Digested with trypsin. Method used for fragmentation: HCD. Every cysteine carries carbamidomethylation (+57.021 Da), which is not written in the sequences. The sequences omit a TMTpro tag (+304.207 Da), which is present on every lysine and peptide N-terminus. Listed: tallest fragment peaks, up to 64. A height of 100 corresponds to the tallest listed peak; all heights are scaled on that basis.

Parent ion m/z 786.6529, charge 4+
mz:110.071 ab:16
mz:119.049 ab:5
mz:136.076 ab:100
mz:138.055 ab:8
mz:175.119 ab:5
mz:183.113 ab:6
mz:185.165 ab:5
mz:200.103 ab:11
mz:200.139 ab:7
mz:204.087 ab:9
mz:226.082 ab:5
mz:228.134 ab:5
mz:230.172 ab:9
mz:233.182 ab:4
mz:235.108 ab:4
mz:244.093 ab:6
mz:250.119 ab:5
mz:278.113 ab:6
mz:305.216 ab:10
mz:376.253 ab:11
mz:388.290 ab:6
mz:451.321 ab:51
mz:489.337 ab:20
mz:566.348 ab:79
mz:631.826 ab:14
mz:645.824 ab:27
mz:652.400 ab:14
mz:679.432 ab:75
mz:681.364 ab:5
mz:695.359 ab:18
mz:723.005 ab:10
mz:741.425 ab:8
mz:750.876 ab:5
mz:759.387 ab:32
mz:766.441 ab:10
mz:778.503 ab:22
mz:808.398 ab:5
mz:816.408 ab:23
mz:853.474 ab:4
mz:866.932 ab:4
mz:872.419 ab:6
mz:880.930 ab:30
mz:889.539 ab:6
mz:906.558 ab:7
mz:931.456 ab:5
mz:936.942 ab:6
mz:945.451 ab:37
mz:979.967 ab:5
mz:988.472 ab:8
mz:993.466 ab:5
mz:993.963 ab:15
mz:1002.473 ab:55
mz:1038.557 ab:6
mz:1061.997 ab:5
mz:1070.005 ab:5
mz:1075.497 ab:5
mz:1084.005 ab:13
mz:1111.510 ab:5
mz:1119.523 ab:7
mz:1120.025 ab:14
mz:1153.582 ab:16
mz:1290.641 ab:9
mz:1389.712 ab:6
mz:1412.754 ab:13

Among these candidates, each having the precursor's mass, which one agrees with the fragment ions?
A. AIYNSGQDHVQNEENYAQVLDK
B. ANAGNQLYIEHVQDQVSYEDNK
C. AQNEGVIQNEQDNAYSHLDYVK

A
Compare the matched b and y ions: 23 for A, 2 for B and 2 for C.

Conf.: confident, 99%
Fragment matches:
136.076,imm Y
566.348,y2
679.432,y3
1002.473,b15++
451.321,y1
945.451,b14++
759.387,b11++
880.930,b13++
645.824,b9++
816.408,b12++
778.503,y4
489.337,b2
695.359,b10++
110.071,imm H
1153.582,b8
993.963,b15-NH3++
652.400,b3
1120.025,b17++ isotope
1084.005,b16++
200.103,AQ internal
376.253,b1
766.441,b4
305.216,cleaved tag
1290.641,b9
200.139,VQ-CO internal
906.558,y5
1119.523,b17++
1389.712,b10
278.113,YN internal
889.539,y5-NH3
244.093,QD internal
872.419,b13-NH3++
1038.557,b7
936.942,b14-NH3++
1075.497,b16-NH3++
993.466,b15-H2O++
750.876,b11-NH3++
228.134,VQ internal
250.119,YN-CO internal
853.474,b5
235.108,YA internal